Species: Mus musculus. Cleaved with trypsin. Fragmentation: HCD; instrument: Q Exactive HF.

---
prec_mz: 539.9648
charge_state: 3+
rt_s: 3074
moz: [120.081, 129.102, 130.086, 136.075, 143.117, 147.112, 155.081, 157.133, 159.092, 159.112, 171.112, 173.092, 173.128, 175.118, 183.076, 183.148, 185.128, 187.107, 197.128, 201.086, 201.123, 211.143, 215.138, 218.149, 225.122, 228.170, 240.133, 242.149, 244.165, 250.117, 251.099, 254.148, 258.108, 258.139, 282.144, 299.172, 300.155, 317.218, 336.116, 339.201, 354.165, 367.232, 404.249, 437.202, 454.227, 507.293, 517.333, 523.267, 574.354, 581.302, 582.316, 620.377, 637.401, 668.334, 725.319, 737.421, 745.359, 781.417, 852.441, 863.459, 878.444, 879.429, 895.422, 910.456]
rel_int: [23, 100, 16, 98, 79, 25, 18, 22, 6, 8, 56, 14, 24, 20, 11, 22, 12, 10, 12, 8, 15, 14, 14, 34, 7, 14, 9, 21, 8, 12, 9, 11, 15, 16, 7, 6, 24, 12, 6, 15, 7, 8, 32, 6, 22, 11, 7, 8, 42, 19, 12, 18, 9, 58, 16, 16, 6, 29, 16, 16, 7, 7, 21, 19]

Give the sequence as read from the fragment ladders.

For the precursor at m/z 539.9648 in charge state 3+, the neutral mass is 1616.873 Da.

y-ion ladder, read starting at the C-terminus, from H2O plus a proton (19.018):
y1 147.112: +128.094 = K
y2 218.149: +71.037 = A
y3 317.218: +99.069 = V
y4 404.249: +87.031 = S
y5 517.333: +113.084 = L/I
y6 574.354: +57.021 = G
y7 737.421: +163.067 = Y
y8 852.441: +115.020 = D
Going from the last y ion to the whole peptide (MH+): 765.44 = a gap of unknown composition

b series, read from the N-terminus, starting from a proton (1.007):
b2 201.086: +200.079 = a gap that fits A + E (order open)
b3 300.155: +99.069 = V

Between the cleavages of b 300.155 and y 852.441, by the precursor mass: 466.29 = a gap of unknown composition

The steps fix <gap 200.079>V<gap 466.29>DYGLSVAK, where a mass stands for residues that they leave open. Read L as L or I.

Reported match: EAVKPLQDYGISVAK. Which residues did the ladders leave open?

200.079 = EA (calculated 200.080)
466.29 = KPLQ (calculated 466.290)
Whole peptide: calculated 1616.877 Da, measured 1616.873.

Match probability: 0.99
Assignments:
y1-H2O+: 129.102
immonium Y: 136.075
y6+: 574.354
y2+: 218.149
y4+: 404.249
y1+: 147.112
b3+: 300.155
int(PLQD): 454.227
b6-H2O+: 620.377
y8+: 852.441
b8-H2O+: 863.459
y1-NH3+: 130.086
y7+: 737.421
y2-NH3+: 201.123
int(PLQ): 339.201
a2+: 173.092
y3+: 317.218
b2-H2O+: 183.076
b5-H2O++: 254.148
b5-H2O+: 507.293
y3++: 159.112
b2+: 201.086
y5+: 517.333
b3-H2O+: 282.144
int(DYG): 336.116
Another precursor seems to contribute: GLEISGTFTR, charge 2, m/z 540.79; its peaks: b2+ 171.112, y1+ 175.118, y5+ 581.302, y6+ 668.334, y7+ 781.417, y8+ 910.456